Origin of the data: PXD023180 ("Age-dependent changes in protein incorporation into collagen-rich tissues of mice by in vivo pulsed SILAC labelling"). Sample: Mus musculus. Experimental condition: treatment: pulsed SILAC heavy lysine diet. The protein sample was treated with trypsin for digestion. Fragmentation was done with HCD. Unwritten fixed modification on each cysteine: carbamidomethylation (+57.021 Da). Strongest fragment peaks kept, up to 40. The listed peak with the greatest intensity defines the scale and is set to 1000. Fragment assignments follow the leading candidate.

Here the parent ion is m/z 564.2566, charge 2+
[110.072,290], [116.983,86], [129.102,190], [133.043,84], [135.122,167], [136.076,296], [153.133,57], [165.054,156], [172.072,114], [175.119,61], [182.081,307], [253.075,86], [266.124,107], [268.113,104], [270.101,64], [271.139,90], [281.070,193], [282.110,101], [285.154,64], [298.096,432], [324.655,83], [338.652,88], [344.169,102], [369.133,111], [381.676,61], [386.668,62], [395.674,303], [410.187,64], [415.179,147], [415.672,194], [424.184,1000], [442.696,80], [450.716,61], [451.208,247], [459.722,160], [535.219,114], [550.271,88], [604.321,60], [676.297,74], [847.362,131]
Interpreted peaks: 182.081 is y1 | 298.096 is b2 | 369.133 is b3 | 282.110 is b5++ | 676.297 is b6 | 338.652 is b6++ | 395.674 is b7++ | 847.362 is b8 | 424.184 is b8++ | 386.668 is b7-H2O++ | 415.179 is b8-H2O++ | 415.672 is b8-NH3++ | 133.043 is a1 | 270.101 is a2 | 172.072 is int(NG) | 266.124 is int(HAG) | 271.139 is int(NGV) | 285.154 is int(LNG) | 110.072 is imm H | 136.076 is imm Y
Proposed sequence: CHAGHLNGVY (99%)
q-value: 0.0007
Observed mass: 1126.499 Da
Termini: one end was not made by the enzyme
Order taken from the database: C1-H2, G4-H5